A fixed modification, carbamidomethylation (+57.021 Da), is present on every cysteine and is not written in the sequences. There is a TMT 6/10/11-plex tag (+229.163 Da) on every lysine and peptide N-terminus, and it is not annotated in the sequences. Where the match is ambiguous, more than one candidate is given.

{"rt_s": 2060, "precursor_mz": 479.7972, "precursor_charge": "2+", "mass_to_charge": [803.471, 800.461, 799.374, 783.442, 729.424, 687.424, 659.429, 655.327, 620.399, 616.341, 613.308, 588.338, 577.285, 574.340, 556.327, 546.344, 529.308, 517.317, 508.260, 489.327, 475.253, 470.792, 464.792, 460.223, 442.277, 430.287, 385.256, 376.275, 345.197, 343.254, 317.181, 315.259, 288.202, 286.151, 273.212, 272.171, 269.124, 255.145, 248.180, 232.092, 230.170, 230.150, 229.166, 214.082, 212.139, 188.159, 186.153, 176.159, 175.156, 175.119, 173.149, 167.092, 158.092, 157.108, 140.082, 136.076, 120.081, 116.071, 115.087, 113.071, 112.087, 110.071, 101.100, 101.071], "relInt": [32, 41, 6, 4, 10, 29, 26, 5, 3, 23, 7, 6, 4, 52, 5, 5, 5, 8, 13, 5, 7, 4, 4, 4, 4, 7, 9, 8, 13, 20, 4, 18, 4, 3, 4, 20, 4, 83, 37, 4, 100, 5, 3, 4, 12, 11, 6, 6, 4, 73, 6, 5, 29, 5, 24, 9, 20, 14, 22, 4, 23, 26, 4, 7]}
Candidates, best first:
1) ISSGIPR, 60%
2) ISSGLPR, 40%
Leucine and isoleucine cannot be told apart here.
Observed mass: 957.580 Da
Peak identities for the leading candidate: {"whole tag": 230.170, "y2-NH3": 255.145, "y1": 175.119, "b4": 574.340, "b5": 687.424, "y1-NH3": 158.092, "a5": 659.429, "imm R-NH3": 112.087, "y6": 616.341, "y2": 272.171, "b1": 343.254, "a1": 315.259, "y3": 385.256, "b3": 517.317, "b2": 430.287, "a4": 546.344, "y5": 529.308, "y1-H2O": 157.108, "b4-H2O": 556.327, "a3": 489.327, "internal-SSG": 232.092, "y4": 442.277, "prec-H2O++": 470.792, "internal-SSG-H2O": 214.082}

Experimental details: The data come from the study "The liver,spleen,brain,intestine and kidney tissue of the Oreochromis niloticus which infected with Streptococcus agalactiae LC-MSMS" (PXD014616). Species sampled: Oreochromis niloticus niloticus. Sample details: fraction: 10. Digestion: trypsin. MS instrument: Q Exactive | fragmentation: HCD.